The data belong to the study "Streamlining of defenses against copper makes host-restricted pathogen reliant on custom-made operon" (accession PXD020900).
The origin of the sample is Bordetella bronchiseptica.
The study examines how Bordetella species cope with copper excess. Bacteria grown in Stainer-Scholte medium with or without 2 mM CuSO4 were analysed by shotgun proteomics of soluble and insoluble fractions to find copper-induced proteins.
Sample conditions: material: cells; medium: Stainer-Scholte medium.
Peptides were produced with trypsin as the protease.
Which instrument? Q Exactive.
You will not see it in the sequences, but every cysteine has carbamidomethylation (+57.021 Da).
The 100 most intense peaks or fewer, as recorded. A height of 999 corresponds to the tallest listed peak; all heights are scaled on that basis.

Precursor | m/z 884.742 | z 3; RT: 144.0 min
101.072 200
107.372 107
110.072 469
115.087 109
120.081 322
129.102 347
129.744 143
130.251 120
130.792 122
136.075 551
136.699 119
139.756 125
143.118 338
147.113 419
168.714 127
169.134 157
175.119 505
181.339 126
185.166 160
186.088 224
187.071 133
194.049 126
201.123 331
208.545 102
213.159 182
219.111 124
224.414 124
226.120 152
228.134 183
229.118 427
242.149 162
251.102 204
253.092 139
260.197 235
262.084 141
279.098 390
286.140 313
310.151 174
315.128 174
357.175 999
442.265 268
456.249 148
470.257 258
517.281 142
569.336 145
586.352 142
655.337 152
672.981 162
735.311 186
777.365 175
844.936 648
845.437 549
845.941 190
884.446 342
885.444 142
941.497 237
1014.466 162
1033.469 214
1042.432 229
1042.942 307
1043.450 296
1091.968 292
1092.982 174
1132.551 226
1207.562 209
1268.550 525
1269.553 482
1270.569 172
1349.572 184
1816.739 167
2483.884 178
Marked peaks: [(147.11, "y1 +K"), (260.20, "y2 +L"), (586.35, "y6"), (1132.55, "y12"), (1349.57, "y14 +GC"), (1042.43, "y22++"), (1091.97, "y23++ +V"), (242.15, "b3 +AGI"), (357.18, "b4 +D"), (470.26, "b5 +I"), (569.34, "b6 +V"), (129.10, "y1-H2O"), (101.07, "a2"), (442.27, "a5"), (226.12, "internal GPA"), (286.14, "internal GID"), (110.07, "imm H"), (1042.94, "y22++ isotope"), (1043.45, "y22++ 2nd isotope")]
Suggested sequence: AGIDIVGPADADHAGCGCNTGGPSAALK (90%)
Elemental formula: C108H174N34O40S2
Backbone bonds with an ion: 9 of 27
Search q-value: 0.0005
Protein: Cyclase (L490_0156, A0ABR4RK62)
Protein positions: 138-165
Species: Bordetella bronchiseptica
Order not shown by the fragments: A1-I3, G7-A14, G15-C16, G17-G22, P23-A26